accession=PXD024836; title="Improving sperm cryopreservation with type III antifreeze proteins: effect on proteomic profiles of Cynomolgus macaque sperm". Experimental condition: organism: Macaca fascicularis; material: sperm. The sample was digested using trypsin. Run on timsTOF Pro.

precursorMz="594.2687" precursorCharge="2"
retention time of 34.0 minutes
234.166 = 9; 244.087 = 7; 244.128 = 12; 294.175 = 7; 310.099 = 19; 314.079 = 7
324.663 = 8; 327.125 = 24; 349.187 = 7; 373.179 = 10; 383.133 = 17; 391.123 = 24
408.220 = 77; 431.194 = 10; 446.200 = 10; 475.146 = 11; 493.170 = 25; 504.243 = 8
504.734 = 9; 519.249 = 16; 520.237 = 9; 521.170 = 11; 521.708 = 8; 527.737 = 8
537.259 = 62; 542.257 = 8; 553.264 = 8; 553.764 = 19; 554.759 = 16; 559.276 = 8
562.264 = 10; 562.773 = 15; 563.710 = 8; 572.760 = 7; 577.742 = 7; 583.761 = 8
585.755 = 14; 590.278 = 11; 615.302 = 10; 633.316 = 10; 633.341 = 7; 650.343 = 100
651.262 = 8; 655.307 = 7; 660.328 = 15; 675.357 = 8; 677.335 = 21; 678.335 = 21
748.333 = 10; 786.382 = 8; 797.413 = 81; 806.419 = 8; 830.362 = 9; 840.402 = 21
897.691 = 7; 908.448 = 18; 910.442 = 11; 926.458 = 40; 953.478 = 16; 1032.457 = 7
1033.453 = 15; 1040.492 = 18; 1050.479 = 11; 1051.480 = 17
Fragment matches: 294.18 is y2, 327.13 is b3-CH4SO, 391.12 is b3, 408.22 is y3, 519.25 is y4-H2O, 520.24 is y4-NH3, 521.17 is b4-NH3, 537.26 is y4, 562.26 is p-CH4SO 2+, 585.76 is p-NH3 2+, 633.32 is y5-NH3, 650.34 is y5, 797.41 is y6, 830.36 is b7-CH4SO, 908.45 is y7-H2O, 926.46 is y7, 1040.49 is y8
Candidates: {"M(ox)NEFLENFK": 0.99}
Mods: oxidation on M1
Elemental formula: C53H78N12O17S
Monoisotopic mass: 1186.5329 Da
Explained intensity: 50%
Bonds covered: 7 of 8
Neutral mass: 1186.523 Da
Stretches of unproven order: F8-K9